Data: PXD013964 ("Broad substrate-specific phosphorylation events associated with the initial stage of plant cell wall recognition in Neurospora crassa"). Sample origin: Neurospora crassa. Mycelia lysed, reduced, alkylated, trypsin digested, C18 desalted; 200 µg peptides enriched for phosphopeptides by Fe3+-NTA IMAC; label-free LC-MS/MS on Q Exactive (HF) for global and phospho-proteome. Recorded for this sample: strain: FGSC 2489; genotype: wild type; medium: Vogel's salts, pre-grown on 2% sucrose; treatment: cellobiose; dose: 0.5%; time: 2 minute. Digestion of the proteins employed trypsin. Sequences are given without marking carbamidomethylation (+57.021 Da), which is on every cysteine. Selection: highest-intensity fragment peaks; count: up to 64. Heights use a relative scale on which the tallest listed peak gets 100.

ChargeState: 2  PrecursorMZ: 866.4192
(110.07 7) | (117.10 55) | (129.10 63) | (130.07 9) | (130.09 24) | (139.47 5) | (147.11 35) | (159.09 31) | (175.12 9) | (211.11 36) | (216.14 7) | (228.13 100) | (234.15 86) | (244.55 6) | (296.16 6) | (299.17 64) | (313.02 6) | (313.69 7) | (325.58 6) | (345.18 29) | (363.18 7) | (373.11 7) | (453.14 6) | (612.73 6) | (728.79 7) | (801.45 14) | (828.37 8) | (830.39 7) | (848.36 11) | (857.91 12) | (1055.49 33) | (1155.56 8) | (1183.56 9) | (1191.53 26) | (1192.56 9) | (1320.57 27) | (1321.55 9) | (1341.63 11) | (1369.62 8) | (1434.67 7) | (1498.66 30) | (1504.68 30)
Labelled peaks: {"y1 +K": 147.11, "y2 +S": 234.15, "y3 +E": 363.18, "y9": 1191.53, "y10 +E": 1320.57, "y12 +AL": 1504.68, "b2 +VQ": 228.13, "b3 +A": 299.17, "b9": 1055.49, "b10 +Q": 1183.56, "b11 +W": 1369.62, "b12 +E": 1498.66, "y1-H2O": 129.10, "y1-NH3": 130.09, "y2-H2O": 216.14, "y3-H2O": 345.18, "b2-NH3": 211.11, "a10": 1155.56, "p-NH3^2": 857.91, "imm. W": 159.09}
Call: VQALENERDQWESK
Probability: 0.99
Calculated monoisotopic mass: 1730.8224 Da
Error: +0.8 ppm
Share of listed intensity explained: 75%
Backbone bonds with an ion: 9 of 13
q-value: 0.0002
Source protein: Tropomyosin (tpm, V5ILA3)
Protein's organism: Neurospora crassa
Measured neutral mass: 1730.824 Da
Order not fixed by the main ion series: V1-Q2, N6-D9